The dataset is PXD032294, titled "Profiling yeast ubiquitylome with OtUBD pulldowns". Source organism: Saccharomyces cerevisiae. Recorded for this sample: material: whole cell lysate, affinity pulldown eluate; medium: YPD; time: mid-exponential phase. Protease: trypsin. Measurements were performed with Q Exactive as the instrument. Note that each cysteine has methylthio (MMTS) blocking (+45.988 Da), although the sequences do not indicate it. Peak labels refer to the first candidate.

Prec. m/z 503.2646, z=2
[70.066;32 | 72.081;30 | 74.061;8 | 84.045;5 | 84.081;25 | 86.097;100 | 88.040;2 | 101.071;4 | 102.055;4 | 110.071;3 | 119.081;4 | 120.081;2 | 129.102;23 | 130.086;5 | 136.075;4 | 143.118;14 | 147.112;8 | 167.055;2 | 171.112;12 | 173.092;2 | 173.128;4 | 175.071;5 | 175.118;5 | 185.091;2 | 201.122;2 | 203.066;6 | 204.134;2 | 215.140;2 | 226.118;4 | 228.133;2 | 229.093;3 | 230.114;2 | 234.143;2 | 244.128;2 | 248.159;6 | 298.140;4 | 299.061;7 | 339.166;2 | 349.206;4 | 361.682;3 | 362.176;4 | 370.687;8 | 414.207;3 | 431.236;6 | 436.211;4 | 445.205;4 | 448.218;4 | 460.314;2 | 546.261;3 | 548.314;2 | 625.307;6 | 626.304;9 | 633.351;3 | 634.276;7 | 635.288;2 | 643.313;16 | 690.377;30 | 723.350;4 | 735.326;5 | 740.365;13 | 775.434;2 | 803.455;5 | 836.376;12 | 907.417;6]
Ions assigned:
| m/z | ion |
|---|---|
| 147.112 | y1 +K |
| 248.159 | y2 +T |
| 349.206 | y3 +T |
| 633.351 | y6 +GNI |
| 690.377 | y7 +G |
| 803.455 | y8 +I |
| 203.066 | b2 +DS |
| 129.102 | y1-H2O |
| 130.086 | y1-NH3 |
| 298.140 | b3-H2O |
| 740.365 | b8-H2O |
| 88.040 | a1 |
| 175.071 | a2 |
| 228.133 | int. IGG |
| 229.093 | int. GGN |
| 74.061 | imm T |
| 84.081 | imm K-NH3 |
| 86.097 | imm L/I |
Sequence: DSIGGNITTK - near certain
PTMs: none | Monoisotopic mass: 1004.5138 Da | Precursor error: +0.8 ppm | Cleavages seen: 6 of 9 | Neutral mass: 1004.515 Da
Likely interfering peptide: VATTGEWDK [z=2] - b2 171.112, y3 448.218, y5 634.276, y6 735.326, y7 836.376, y8 907.417